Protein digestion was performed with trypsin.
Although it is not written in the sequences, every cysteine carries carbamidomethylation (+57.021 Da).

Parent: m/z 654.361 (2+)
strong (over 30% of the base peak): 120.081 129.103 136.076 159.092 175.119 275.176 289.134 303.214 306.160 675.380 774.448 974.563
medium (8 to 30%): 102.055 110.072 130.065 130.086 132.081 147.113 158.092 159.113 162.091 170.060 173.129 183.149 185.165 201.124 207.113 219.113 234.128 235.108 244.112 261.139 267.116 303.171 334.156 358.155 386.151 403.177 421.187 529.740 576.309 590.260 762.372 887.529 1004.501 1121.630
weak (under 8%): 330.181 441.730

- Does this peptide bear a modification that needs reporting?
  No modification to report.

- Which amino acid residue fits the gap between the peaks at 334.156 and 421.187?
  Subtraction gives 87.031, which matches the residue mass of serine (S) (87.032).

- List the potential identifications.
  WFSIVVASDKR
ID confidence: high, 99%

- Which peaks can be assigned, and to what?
  175.119 [y1 +R], 303.214 [y2 +K], 576.309 [y5 +ASD], 675.380 [y6 +V], 774.448 [y7 +V], 887.529 [y8 +I], 974.563 [y9 +S], 1121.630 [y10 +F], 334.156 [b2 +WF], 421.187 [b3 +S], 158.092 [y1-17], 403.177 [b3-18], 306.160 [a2], 173.129 [int(SI-28)], 201.124 [int(SI)], 207.113 [int(FS-28)], 235.108 [int(FS)], 120.081 [immonium F], 159.092 [immonium W]

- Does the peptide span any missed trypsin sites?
  No cut occurred after K10, so the count is 1.